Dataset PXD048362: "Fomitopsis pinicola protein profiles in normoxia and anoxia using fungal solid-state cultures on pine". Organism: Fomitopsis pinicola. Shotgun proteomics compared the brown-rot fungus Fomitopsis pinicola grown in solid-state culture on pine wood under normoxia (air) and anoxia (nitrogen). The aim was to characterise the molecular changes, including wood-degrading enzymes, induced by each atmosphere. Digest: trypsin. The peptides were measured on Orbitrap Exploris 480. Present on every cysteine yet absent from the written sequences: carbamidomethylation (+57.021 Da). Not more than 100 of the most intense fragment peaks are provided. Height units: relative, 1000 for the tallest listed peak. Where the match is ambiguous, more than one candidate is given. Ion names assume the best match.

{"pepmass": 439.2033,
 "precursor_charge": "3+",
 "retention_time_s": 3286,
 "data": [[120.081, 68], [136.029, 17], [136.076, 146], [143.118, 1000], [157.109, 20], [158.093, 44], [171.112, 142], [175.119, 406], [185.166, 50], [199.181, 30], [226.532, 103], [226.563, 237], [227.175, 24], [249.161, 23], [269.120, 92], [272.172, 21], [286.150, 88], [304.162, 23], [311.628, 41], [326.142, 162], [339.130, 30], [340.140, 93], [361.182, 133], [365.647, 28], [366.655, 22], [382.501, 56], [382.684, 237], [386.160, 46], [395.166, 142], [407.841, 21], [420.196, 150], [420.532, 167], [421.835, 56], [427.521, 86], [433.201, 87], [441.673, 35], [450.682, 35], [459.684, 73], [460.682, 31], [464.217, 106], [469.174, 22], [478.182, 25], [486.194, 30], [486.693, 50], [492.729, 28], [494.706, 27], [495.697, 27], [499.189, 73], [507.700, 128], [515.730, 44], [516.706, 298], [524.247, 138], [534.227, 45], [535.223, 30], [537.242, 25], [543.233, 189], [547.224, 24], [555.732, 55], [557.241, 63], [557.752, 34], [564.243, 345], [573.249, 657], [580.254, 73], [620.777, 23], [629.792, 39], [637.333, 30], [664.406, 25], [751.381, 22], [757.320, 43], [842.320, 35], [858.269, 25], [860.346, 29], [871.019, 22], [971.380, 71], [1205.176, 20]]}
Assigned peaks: 136.076 -> Imm-Y; 143.118 -> a(2); 157.109 -> y(1)-H2O; 158.093 -> y(1)-NH3; 171.112 -> b(2); 175.119 -> y(1); 199.181 -> internal LL-CO; 227.175 -> internal LL; 286.150 -> y(2)-H2O; 304.162 -> y(2); 361.182 -> y(3); 382.501 -> y(10)+++; 420.196 -> y(11)+++; 420.532 -> y(11)+++ 13C; 433.201 -> precursor-H2O+++; 450.682 -> y(8)-H2O++; 459.684 -> y(8)++; 507.700 -> y(9)-H2O++; 516.706 -> y(9)++; 524.247 -> y(4); 547.224 -> b(5)-H2O; 564.243 -> y(10)-H2O++; 573.249 -> y(10)++; 620.777 -> y(11)-H2O++; 629.792 -> y(11)++; 637.333 -> y(5); 751.381 -> y(7)
Likeliest peptide: GLLNEGGLYGER with a calcium ion in place of two protons (+37.947 Da); the site is not settled
Estimated probability: 0.90
Neutral mass: 1314.588 Da